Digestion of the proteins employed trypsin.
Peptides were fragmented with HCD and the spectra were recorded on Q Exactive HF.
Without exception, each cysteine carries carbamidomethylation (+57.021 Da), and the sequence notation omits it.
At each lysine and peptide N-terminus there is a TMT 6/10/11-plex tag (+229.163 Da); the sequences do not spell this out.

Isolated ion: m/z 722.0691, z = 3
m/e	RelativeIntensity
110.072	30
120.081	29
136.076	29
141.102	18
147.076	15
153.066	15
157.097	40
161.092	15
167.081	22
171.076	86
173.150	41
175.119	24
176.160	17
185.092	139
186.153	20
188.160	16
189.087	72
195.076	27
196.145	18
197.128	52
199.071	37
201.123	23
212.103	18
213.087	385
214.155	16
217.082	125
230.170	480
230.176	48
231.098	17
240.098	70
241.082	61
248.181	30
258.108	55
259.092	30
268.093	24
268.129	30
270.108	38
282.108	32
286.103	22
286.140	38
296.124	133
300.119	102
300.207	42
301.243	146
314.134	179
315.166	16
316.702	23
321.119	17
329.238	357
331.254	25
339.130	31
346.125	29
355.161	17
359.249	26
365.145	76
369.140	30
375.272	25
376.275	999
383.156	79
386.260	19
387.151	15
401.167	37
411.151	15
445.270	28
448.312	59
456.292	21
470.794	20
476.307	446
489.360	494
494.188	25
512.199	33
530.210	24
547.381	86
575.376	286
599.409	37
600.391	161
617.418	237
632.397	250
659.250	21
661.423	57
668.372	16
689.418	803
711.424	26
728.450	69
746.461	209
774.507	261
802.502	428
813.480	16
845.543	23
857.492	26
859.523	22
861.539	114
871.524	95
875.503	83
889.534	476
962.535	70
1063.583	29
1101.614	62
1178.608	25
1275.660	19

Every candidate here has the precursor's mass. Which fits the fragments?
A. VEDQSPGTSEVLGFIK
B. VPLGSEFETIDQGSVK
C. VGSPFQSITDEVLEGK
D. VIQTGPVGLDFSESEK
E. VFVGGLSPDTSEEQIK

Answer: E
Number of matched b and y ions: 3 for A, 2 for B, 4 for C, 3 for D and 17 for E.

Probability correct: 99%
Matched peaks: y1 = 376.275, y2 = 489.360, y3 = 617.418, y4 = 746.461, y5 = 875.503, y6 = 962.535, y7 = 1063.583, y8 = 1178.608, y9 = 1275.660, b1 = 329.238, b2 = 476.307, b3 = 575.376, b4 = 632.397, b5 = 689.418, b6 = 802.502, b7 = 889.534, b9 = 1101.614, y1-NH3 = 359.249, y3-H2O = 599.409, y3-NH3 = 600.391, y4-H2O = 728.450, y5-H2O = 857.492, b7-H2O = 871.524, a1 = 301.243, a2 = 448.312, a3 = 547.381, a5 = 661.423, a6 = 774.507, a7 = 861.539, VG internal = 157.097, TS-CO internal = 161.092, SP-H2O internal = 167.081, TS-H2O internal = 171.076, SP internal = 185.092, TS internal = 189.087, DT-H2O internal = 199.071, LS internal = 201.123, PD internal = 213.087, DT internal = 217.082, EE-CO internal = 231.098, EQ-H2O internal = 240.098, EE-H2O internal = 241.082, EQ internal = 258.108, EE internal = 259.092, SPD-H2O internal = 282.108, PDT-H2O internal = 296.124, SPD internal = 300.119, PDT internal = 314.134, GGLS internal = 315.166, SEE internal = 346.125, EEQ-H2O internal = 369.140, EEQ internal = 387.151, SPDT internal = 401.167, PDTSE internal = 530.210, PDTSEE internal = 659.250, imm(F) = 120.081, tag ion = 230.170